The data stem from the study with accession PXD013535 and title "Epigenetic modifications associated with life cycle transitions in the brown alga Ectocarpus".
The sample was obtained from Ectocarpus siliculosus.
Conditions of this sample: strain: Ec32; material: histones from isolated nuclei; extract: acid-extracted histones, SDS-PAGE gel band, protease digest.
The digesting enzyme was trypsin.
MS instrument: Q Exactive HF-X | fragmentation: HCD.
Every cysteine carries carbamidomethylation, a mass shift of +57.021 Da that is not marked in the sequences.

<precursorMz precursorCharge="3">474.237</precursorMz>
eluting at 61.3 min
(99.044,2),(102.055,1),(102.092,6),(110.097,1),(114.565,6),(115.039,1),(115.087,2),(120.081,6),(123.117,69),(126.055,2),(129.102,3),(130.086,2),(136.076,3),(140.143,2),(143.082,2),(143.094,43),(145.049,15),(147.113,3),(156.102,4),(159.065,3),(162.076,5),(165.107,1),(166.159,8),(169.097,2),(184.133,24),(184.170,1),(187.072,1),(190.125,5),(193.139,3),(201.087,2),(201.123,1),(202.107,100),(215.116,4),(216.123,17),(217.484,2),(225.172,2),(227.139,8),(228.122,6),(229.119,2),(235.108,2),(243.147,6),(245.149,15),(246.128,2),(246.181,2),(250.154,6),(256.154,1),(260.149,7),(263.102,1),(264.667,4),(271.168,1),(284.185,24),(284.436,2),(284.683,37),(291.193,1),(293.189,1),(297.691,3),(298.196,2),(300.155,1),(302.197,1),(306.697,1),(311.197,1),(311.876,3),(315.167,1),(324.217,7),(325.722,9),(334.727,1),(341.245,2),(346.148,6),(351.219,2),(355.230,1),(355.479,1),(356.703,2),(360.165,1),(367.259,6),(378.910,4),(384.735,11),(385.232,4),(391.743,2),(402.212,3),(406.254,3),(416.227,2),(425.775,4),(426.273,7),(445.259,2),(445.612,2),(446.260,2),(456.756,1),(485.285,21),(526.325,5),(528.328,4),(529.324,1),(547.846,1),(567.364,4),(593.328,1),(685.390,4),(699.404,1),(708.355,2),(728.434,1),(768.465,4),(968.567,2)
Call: AALDAEAADFAEVK
Match probability: 90%
Modified residues: none; Share of listed intensity explained: 4%; Backbone bonds with an ion: 6 of 13; From protein: NAD(P)-binding domain-containing protein (Esi_0120_0054, D7FIH3); Protein positions: 141-154; Residues the ladder does not order: L3-A8, A11-E12
Ion assignments:
102.055: immonium E
115.087: a2
120.081: immonium F
129.102: y1-H2O
130.086: y1-NH3
143.082: b2
147.113: y1
246.181: y2
446.260: y4
593.328: y5
708.355: y6